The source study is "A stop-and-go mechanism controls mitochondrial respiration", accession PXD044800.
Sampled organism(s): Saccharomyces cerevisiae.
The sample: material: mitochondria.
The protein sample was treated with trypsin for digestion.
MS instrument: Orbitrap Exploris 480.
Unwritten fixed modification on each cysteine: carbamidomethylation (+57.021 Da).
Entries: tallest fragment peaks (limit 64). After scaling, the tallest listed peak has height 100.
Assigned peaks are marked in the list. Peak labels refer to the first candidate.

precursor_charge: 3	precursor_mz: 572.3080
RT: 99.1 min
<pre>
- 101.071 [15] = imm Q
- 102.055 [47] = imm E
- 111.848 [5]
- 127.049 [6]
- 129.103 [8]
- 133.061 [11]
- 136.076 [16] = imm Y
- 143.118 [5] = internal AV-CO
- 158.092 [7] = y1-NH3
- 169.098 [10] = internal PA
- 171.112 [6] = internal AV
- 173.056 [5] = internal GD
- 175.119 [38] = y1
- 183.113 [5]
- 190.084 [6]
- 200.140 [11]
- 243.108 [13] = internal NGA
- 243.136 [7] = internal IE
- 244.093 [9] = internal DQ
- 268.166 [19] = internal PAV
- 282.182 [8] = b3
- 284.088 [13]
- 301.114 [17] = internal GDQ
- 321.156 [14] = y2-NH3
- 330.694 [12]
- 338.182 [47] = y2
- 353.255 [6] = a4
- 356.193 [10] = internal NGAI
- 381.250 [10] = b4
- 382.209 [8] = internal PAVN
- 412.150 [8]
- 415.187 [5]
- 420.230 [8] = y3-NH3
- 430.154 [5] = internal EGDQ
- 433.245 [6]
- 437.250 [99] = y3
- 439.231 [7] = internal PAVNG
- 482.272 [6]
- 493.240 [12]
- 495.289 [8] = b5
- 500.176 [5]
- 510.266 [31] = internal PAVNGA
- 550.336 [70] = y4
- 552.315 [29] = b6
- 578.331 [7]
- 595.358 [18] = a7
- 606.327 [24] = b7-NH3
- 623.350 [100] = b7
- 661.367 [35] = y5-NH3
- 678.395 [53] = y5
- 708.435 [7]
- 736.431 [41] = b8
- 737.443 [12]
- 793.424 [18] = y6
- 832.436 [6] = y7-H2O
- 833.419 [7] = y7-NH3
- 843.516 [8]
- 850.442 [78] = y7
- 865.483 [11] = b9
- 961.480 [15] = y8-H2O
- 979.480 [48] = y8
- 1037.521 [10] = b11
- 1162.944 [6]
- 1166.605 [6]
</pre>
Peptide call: IPAVNGAIEGDQIVYR
Probability correct: 0.99
Modified residues: none | Chemical formula: C76H123N21O24 | Precursor mass error: -1.6 ppm | Matched intensity: 86% | Cleavages seen: 13 of 15 | From protein: Dihydrolipoyllysine-residue succinyltransferase component of 2-oxoglutarate dehydrogenase complex, mitochondrial (KGD2, P19262) | Location: 308-323 | Taxon: Saccharomyces cerevisiae | Observed mass: 1713.902 Da | Peptide ends: one end was not made by the enzyme